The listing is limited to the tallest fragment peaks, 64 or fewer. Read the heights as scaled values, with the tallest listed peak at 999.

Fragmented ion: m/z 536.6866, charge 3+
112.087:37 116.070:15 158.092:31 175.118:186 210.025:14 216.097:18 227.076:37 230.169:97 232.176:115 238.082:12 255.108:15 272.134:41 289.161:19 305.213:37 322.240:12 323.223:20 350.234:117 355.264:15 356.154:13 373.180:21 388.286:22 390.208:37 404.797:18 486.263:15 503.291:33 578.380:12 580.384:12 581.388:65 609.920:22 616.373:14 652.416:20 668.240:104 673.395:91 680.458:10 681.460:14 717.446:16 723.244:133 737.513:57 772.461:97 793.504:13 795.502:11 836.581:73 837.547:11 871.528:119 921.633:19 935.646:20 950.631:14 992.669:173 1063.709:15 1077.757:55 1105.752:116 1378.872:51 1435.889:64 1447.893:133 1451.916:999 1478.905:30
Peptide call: [+304.2071]-K[+304.2071]VVGIITNR
How sure: high
Intensity explained: 36%
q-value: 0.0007
Stretches of unproven order: none
Peaks accounted for:
112.087 37 R-NH3 immonium
116.070 15 ?
158.092 31 y1-NH3
175.118 186 y1
210.025 14 ?
216.097 18 ?
227.076 37 ?
230.169 97 ?
232.176 115 ?
238.082 12 ?
255.108 15 ?
272.134 41 y2-NH3
289.161 19 y2
305.213 37 cleaved tag
322.240 12 ?
323.223 20 ?
350.234 117 ?
355.264 15 ?
356.154 13 ?
373.180 21 y3-NH3
388.286 22 ?
390.208 37 y3
404.797 18 ?
486.263 15 y4-NH3
503.291 33 y4
578.380 12 ?
580.384 12 ?
581.388 65 ?
609.920 22 b6 2+
616.373 14 y5
652.416 20 ?
668.240 104 ?
673.395 91 y6
680.458 10 ?
681.460 14 ?
717.446 16 ?
723.244 133 ?
737.513 57 b1
772.461 97 y7
793.504 13 ?
795.502 11 ?
836.581 73 b2
837.547 11 ?
871.528 119 y8
921.633 19 ?
935.646 20 b3
950.631 14 ?
992.669 173 b4
1063.709 15 ?
1077.757 55 a5
1105.752 116 b5
1378.872 51 ?
1435.889 64 ?
1447.893 133 ?
1451.916 999 ?
1478.905 30 ?

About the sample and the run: Digested with trypsin. The experiment used Orbitrap Exploris 480 as its mass spectrometer. Multiply charged fragments may be listed at their singly charged m/z, since the data were charge-deconvoluted.